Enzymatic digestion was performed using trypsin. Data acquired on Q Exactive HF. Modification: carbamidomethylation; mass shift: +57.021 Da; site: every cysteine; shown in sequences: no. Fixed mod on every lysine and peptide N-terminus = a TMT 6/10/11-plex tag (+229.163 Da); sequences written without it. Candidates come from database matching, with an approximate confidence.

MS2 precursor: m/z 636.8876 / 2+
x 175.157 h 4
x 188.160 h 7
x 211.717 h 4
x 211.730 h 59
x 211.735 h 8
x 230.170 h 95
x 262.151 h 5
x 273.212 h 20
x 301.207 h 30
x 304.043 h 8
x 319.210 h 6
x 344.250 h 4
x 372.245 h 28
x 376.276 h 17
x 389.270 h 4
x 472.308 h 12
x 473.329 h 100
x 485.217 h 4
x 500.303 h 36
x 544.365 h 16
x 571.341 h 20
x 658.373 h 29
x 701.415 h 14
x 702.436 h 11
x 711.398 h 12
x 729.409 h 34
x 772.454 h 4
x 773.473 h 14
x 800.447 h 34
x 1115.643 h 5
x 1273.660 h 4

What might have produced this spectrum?
AAQASAAPK
Posterior probability: 99%

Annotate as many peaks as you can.
376.276 y1; 473.329 y2; 544.365 y3; 702.436 y5; 773.473 y6; 301.207 b1; 372.245 b2; 500.303 b3; 571.341 b4; 658.373 b5; 729.409 b6; 800.447 b7; 711.398 b6-H2O; 273.212 a1; 344.250 a2; 472.308 a3; 701.415 a6; 772.454 a7; 230.170 cleaved tag

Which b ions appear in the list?
b1, b2, b3, b4, b5, b6 and b7.